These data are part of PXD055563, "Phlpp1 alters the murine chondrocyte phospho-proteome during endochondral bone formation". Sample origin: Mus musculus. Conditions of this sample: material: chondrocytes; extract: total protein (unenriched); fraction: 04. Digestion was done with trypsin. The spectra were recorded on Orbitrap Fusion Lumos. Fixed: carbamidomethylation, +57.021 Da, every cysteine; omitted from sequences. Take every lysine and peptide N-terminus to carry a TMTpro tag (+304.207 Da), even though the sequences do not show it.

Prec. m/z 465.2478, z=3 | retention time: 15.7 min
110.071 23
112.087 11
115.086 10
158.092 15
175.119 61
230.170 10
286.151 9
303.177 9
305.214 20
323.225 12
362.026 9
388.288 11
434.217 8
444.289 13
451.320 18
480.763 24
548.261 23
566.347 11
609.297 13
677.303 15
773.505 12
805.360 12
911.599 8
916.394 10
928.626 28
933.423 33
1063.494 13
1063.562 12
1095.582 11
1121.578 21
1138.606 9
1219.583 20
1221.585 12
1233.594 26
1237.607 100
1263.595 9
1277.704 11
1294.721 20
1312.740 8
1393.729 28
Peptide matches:
1. RQQENMQR | very high
PTMs: only the fixed ones; Matched intensity: 38%; Protein: Eukaryotic translation initiation factor 3 subunit H (Eif3h, Q91WK2); Residues: 281-288; Residues whose order the peaks leave open: none
Annotated peaks:
y1	175.119
y2	303.177
y3	434.217
y4	548.261
y5	677.303
y6	805.360
y7	933.423
b5²⁺	480.763
y1-NH3	158.092
y2-NH3	286.151
y7-NH3	916.394
parent	1393.729
Imm-R-NH3	112.087
intact tag	305.214